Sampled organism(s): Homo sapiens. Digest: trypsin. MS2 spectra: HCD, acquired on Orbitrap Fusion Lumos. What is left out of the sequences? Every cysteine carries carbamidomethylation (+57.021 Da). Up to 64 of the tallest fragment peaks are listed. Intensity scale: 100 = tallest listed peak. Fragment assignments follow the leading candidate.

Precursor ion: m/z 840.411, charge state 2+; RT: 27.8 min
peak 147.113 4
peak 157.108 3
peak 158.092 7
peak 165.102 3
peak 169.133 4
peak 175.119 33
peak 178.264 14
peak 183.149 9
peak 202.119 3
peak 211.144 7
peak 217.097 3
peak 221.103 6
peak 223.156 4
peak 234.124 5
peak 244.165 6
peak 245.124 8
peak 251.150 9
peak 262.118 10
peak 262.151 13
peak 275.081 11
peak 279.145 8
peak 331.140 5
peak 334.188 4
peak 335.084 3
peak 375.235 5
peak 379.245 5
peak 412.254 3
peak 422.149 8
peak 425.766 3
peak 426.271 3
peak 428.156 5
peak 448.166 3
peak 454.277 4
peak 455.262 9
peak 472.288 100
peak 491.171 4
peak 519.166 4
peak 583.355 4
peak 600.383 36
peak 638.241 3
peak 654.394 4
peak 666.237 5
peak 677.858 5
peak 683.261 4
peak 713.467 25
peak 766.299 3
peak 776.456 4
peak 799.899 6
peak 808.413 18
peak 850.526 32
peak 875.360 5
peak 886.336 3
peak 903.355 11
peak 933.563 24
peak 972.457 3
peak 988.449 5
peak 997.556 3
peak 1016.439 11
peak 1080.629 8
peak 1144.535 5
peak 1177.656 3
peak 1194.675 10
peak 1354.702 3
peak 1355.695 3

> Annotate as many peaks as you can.
175.119 is y1; 262.151 is y2; 375.235 is y3; 472.288 is y4; 600.383 is y5; 713.467 is y6; 850.526 is y7; 425.766 is y7++; 997.556 is y8; 262.118 is b3; 422.149 is b4; 683.261 is b6; 157.108 is y1-H2O; 158.092 is y1-NH3; 245.124 is y2-NH3; 454.277 is y4-H2O; 455.262 is y4-NH3; 583.355 is y5-NH3; 933.563 is y8-CH4SO; 1080.629 is y9-CH4SO; 1194.675 is y10-CH4SO; 1354.702 is y11-CH4SO; 519.166 is b5-NH3; 666.237 is b6-NH3; 766.299 is b7-CH4SO; 903.355 is b8-CH4SO; 1016.439 is b9-CH4SO; 1144.535 is b10-CH4SO; 234.124 is a3; 808.413 is precursor-CH4SO++; 183.149 is int. PI-CO; 211.144 is int. PI; 223.156 is int. HL-CO; 251.150 is int. HL; 275.081 is int. CN; 379.245 is int. HLK; 426.271 is int. KPIS; 1355.695 is y11-CH4SO iso1

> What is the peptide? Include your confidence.
GGFCNFM[+15.9949]HLKPISR
Estimated probability: 99%
Lower-ranked matches: none close

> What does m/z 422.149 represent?
For m/z 422.149, the assignment is b4: the first 4 residues (GGFC), charge 1+.

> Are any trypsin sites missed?
None.

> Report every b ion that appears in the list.
b3, b4 and b6.